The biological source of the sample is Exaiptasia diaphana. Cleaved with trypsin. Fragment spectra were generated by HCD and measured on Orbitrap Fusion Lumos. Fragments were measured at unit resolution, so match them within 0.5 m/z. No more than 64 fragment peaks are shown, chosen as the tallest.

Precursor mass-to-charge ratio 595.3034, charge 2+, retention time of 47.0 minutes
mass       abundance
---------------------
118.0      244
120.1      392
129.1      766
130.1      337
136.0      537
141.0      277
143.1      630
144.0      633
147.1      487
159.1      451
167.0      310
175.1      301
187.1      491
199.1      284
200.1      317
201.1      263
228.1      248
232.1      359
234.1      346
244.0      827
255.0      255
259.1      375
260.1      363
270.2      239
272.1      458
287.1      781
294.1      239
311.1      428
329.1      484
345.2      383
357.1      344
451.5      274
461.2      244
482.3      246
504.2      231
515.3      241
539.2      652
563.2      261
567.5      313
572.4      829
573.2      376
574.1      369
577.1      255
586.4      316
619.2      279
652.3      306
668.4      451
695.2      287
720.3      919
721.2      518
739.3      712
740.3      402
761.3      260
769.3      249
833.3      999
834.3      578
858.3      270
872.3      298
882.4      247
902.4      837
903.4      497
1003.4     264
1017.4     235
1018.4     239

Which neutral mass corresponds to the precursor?
1188.592 Da [(m/z − 1.00728) × 2].

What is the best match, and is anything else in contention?
ADGLITDEDIK
Chance of being right: 99%

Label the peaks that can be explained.
129.1 is y1-H2O, 147.1 is y1, 159.1 is a2, 187.1 is b2, 244.0 is b3, 357.1 is b4, 504.2 is y4, 586.4 is prec-H2O^2, 619.2 is y5, 720.3 is y6, 721.2 is y6 isotope, 833.3 is y7, 834.3 is y7 isotope, 1003.4 is y9